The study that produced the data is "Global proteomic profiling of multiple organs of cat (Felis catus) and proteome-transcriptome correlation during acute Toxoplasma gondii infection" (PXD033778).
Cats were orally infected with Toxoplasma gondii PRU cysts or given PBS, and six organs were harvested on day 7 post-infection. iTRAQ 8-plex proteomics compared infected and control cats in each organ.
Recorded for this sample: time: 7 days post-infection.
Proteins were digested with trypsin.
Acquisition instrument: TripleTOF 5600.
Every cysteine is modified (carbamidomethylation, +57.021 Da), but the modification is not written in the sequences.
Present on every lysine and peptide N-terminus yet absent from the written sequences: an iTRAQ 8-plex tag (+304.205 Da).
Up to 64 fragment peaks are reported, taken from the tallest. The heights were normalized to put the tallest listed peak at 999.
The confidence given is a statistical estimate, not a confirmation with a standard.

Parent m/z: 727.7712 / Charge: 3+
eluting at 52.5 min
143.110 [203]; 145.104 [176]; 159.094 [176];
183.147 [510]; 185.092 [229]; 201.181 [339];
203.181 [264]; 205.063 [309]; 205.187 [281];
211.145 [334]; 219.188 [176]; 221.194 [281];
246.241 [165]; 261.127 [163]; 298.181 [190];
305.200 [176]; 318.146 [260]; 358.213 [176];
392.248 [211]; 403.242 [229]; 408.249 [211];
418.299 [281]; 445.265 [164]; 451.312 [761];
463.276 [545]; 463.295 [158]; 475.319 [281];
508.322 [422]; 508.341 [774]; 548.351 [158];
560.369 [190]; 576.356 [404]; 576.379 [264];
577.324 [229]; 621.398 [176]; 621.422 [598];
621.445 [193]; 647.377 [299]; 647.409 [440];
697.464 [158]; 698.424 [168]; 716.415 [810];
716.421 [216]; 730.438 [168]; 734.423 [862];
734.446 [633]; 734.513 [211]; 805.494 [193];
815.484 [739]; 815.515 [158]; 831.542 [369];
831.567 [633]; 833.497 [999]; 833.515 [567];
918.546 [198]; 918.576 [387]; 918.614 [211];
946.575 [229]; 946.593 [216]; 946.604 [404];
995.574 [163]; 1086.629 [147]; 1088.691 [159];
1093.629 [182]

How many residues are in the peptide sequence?
16 residues in total.

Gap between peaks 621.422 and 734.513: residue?
The residue matching the gap of 113.091 is leucine or isoleucine (L/I), residue mass 113.084.

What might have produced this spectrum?
- SALASVIM[Oxidation]GLSPILGK | 99%

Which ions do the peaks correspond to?
  185.092 internal SP
  205.063 internal M[Oxidation]G
  211.145 internal PI
  261.127 internal IM[Oxidation]
  392.248 b1
  445.265 b2-H2O
  451.312 y1
  463.276 b2
  508.341 y2
  576.356 b3
  621.422 y3
  647.409 b4
  716.421 b5-H2O
  734.446 b5
  734.513 y4
  815.484 b6-H2O
  831.567 y5
  833.497 b6
  918.576 y6
  946.593 b7
  1088.691 y8
  1093.629 b8

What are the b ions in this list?
b1, b2, b3, b4, b5, b6, b7 and b8.